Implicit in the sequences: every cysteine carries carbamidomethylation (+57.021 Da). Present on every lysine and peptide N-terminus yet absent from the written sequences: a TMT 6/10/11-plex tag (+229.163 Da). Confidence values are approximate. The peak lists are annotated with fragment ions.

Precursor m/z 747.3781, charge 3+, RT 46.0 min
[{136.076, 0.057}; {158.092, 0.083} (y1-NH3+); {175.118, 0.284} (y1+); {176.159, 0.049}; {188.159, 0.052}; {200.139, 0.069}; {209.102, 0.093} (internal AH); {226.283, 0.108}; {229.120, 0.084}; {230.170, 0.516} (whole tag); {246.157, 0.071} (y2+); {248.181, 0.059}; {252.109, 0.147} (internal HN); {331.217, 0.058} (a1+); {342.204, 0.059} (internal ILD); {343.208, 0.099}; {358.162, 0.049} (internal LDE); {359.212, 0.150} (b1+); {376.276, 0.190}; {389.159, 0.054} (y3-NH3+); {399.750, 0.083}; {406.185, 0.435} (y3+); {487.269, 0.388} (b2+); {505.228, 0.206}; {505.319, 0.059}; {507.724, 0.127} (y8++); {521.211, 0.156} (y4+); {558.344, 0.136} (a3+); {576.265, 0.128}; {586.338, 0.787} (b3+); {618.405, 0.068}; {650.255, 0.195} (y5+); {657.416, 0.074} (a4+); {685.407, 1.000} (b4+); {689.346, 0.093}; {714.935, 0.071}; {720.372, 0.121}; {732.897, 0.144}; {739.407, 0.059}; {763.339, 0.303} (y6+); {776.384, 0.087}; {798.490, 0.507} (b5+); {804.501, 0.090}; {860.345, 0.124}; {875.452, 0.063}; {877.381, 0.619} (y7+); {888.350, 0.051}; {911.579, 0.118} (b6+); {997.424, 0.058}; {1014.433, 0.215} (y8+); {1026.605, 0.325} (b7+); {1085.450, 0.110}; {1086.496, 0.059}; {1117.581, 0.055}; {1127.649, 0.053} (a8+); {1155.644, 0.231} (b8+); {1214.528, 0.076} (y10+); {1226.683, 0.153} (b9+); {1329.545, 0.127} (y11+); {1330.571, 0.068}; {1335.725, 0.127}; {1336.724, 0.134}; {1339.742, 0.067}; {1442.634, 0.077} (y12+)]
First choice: EQVVILDEAHNIEDCAR 99%
Chemical formula: C91[13C]4H155N26[15N]O33S
Calculated mass: 2239.1106 Da
Error: +0.8 ppm
Intensity explained: 73%
Bonds covered: 16 of 16
Organism: Homo sapiens
Neutral mass: 2239.112 Da

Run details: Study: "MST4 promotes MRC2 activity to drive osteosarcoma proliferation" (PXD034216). The sample derives from Homo sapiens. Experimental condition: strain: SaOS-2; material: osteosarcoma cells; tmt mix: MST4 overexpression and empty vector control, three replicates each. Digestion protease: trypsin. Note that the data were acquired on Orbitrap Fusion with HCD fragmentation.